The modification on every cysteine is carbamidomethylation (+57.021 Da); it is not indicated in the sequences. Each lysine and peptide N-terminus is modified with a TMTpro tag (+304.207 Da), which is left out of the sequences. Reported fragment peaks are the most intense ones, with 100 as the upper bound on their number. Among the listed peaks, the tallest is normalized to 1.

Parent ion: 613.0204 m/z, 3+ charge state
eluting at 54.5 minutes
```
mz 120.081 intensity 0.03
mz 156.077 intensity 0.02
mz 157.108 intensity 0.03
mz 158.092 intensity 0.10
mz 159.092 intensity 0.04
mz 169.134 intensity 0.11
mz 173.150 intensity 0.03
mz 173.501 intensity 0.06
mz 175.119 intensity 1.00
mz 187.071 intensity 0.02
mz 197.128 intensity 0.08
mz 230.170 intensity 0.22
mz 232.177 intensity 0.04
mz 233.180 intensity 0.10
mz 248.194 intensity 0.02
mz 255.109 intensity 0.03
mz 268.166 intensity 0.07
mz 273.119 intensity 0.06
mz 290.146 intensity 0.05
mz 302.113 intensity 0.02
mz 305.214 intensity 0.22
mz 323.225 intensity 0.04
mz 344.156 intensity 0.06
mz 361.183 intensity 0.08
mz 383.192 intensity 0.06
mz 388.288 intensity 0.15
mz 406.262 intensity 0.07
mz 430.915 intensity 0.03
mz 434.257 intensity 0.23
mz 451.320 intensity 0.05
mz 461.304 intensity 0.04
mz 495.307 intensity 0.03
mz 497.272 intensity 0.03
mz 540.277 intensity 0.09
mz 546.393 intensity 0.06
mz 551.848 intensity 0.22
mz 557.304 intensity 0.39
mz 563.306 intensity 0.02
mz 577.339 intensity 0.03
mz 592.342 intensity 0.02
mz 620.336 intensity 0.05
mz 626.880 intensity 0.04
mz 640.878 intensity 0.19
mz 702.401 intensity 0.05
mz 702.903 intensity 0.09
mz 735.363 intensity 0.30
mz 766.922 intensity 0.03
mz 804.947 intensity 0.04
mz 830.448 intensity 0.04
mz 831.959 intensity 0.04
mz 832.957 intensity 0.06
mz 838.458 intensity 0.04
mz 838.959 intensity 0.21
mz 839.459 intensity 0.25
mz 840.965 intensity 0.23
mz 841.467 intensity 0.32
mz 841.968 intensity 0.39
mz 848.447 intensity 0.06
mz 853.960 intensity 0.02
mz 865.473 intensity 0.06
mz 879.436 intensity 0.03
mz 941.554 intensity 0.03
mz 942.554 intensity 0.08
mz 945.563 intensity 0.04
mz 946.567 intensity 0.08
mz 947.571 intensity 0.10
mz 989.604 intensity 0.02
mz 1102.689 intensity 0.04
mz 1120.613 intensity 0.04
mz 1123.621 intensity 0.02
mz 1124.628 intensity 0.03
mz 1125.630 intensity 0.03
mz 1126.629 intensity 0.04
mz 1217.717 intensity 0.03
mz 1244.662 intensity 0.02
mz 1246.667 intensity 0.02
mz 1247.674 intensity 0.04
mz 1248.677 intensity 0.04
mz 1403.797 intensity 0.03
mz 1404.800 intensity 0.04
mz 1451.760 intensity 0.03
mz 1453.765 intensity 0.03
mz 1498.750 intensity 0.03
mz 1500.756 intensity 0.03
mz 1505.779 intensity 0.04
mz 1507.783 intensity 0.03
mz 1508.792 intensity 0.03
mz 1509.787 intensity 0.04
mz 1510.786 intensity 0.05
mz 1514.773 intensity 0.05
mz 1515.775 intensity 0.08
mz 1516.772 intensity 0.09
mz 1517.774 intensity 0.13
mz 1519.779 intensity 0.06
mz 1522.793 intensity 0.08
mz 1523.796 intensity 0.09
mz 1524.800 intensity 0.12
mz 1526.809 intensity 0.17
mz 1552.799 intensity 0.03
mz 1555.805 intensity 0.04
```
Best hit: EWDLKPVADR
How sure: 99%
PTMs: only the fixed ones; Chemical formula: C71[13C]14H135N17[15N]4O23; Calculated monoisotopic mass: 1836.0391 Da; Cleavages seen: 8 of 9; Neutral mass: 1836.039 Da
Fragment assignments:
- 157.11: y1-H2O
- 158.09: y1-NH3
- 159.09: W immonium
- 175.12: y1
- 268.17: internal PVA
- 273.12: y2-NH3
- 290.15: y2
- 305.21: cleaved tag
- 344.16: y3-NH3
- 361.18: y3
- 383.19: internal PVAD
- 406.26: a1
- 434.26: b1
- 495.31: y6++
- 540.28: y5-NH3
- 551.85: y7++
- 557.30: y5
- 592.34: a2
- 620.34: b2
- 640.88: b5++
- 702.40: y9++
- 735.36: b3
- 848.45: b4
- 989.60: y6
- 1102.69: y7
- 1217.72: y8
- 1403.80: y9
- 1404.80: y9 iso1

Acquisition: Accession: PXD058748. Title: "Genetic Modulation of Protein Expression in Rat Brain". Derived from Rattus norvegicus. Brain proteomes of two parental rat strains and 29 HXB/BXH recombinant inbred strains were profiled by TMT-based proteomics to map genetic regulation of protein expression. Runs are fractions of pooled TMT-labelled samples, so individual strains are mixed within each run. Cleavage enzyme: trypsin. For these measurements the instrument was Orbitrap Fusion and fragmentation was done by HCD.